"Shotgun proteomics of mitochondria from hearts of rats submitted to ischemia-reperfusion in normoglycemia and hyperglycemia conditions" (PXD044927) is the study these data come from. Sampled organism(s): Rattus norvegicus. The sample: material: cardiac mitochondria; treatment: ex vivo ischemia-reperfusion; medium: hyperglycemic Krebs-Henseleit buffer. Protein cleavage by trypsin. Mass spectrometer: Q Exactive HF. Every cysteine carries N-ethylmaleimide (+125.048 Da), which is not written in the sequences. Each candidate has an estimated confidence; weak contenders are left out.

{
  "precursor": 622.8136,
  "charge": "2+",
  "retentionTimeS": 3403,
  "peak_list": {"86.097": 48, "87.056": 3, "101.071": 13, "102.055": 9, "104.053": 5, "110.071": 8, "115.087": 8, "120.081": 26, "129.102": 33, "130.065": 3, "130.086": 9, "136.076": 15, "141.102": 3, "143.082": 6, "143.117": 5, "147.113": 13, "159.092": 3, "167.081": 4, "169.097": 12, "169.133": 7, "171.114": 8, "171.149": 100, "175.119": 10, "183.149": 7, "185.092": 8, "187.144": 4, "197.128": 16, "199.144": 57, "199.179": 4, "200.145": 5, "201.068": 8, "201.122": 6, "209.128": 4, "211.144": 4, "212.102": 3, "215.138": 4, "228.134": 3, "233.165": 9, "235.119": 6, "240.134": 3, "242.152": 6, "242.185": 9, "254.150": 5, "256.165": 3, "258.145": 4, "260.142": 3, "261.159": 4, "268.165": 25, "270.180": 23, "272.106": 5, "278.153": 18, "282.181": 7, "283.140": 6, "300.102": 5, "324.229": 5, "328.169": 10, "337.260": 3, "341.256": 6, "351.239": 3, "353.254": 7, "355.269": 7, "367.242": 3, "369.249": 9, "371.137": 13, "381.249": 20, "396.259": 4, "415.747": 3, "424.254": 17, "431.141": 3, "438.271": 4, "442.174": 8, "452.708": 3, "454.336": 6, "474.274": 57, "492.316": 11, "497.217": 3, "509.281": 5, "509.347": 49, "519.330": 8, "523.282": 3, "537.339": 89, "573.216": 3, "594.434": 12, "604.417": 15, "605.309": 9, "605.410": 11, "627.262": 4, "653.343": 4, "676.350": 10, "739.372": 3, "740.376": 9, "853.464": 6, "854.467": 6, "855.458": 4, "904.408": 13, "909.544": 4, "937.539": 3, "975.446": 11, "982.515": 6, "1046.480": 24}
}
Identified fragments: {"147.113": "y1", "278.153": "y2", "474.274": "y4", "605.309": "y5", "676.350": "y6", "904.408": "y7", "452.708": "y7²⁺", "975.446": "y8", "1046.480": "y9", "199.144": "b2", "270.180": "b3", "129.102": "y1-H2O", "130.086": "y1-NH3", "260.142": "y2-H2O", "171.149": "a2", "242.185": "a3", "242.152": "VAA internal", "328.169": "MPV internal", "371.137": "AAC internal", "431.141": "CAM internal", "442.174": "AACA internal", "104.053": "imm(M)", "200.145": "b2 M+1"}
Peptide call: VVAACAMPVMK
Conf.: 0.99
Mods: only the fixed ones
Molecular formula: C54H93N13O14S3
Calculated monoisotopic mass: 1243.6127 Da
Precursor mass error: -0.0 ppm
Cleavages seen: 8 of 10
From protein: NADH-ubiquinone oxidoreductase 75 kDa subunit, mitochondrial (Ndufs1, Q66HF1)
Organism: Rattus norvegicus
Residues whose order the peaks leave open: P8-V9